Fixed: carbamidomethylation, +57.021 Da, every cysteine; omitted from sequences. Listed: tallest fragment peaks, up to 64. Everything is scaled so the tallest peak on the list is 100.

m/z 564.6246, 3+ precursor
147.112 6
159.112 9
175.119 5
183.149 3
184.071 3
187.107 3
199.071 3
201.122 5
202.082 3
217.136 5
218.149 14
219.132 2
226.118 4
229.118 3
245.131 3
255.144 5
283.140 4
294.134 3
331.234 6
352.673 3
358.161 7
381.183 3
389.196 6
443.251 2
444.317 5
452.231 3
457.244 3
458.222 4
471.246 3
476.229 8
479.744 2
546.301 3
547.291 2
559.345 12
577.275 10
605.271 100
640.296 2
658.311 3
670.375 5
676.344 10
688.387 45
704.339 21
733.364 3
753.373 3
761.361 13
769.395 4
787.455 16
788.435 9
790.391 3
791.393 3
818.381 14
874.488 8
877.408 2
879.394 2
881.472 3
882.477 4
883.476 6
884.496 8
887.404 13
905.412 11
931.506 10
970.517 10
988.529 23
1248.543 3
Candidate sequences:
1) RTMSEVGGSVEDLIAK: 0.99
Mods: none
Precursor mass error: -2.4 ppm
Cleavages seen: 13 of 15
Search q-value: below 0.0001
Protein match: Cathepsin D (CTSD, P07339)
Organism: Homo sapiens
Peaks accounted for:
m/z 147.112: y1
m/z 159.112: internal SV-28
m/z 184.071: internal GGS-18
m/z 187.107: internal SV
m/z 201.122: y2-17
m/z 202.082: internal GGS
m/z 218.149: y2
m/z 229.118: internal EV
m/z 294.134: b5-18(2+)
m/z 331.234: y3
m/z 352.673: b6(2+)
m/z 358.161: internal EDL
m/z 381.183: b7(2+)
m/z 389.196: b3
m/z 444.317: y4
m/z 458.222: b4-18
m/z 471.246: internal EDLI
m/z 476.229: b4
m/z 559.345: y5
m/z 577.275: a5
m/z 605.271: b5
m/z 670.375: y6-18
m/z 676.344: a6
m/z 688.387: y6
m/z 704.339: b6
m/z 733.364: a7
m/z 761.361: b7
m/z 787.455: y7
m/z 790.391: a8
m/z 818.381: b8
m/z 874.488: y8
m/z 887.404: b9-18
m/z 905.412: b9
m/z 931.506: y9
m/z 970.517: y10-18
m/z 988.529: y10
m/z 1248.543: b12

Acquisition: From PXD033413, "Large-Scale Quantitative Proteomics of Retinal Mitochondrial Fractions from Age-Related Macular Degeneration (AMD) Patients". Sample from Homo sapiens. The sample: material: retinal pigment epithelium, organelle-enriched fraction; clinical group: early AMD (Minnesota Grading System stage 2). enzyme=trypsin. Analysis was carried out on Orbitrap Fusion Lumos.